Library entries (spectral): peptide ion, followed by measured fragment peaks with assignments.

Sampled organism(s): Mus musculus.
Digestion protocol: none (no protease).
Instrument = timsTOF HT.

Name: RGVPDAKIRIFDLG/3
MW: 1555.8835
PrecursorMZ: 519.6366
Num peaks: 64
260.147 76
313.198 87 b3
320.165 59
323.041 55
398.129 86
411.272 78
413.590 57
422.747 72
422.758 75
424.258 58
454.295 89
456.920 81
456.929 195
456.939 78
464.946 78
468.763 58
475.762 56
476.745 81
479.300 56
485.303 53
485.625 65
488.297 83 b9-H2O 2+
488.305 103
511.805 153
513.646 115
513.986 183
514.303 60
516.421 101
516.815 136 y9 2+
522.999 78
525.280 578 b5
528.794 56
549.325 54
558.310 89
574.540 80
579.323 57
584.343 61
586.370 60
590.716 114
596.315 103 b6
605.040 55
608.860 102
611.822 78
611.839 61
614.393 56
627.378 65 b11 2+
627.385 67
644.552 57
646.375 75
648.342 67
648.887 56
649.897 82
675.901 58
676.378 56 b12-NH3 2+
677.878 60
684.892 999 b12 2+
685.854 62
689.349 62
720.399 70 y6
726.414 62
729.961 54
741.443 72
833.485 167 y7
833.505 56
Assignment confidence: secure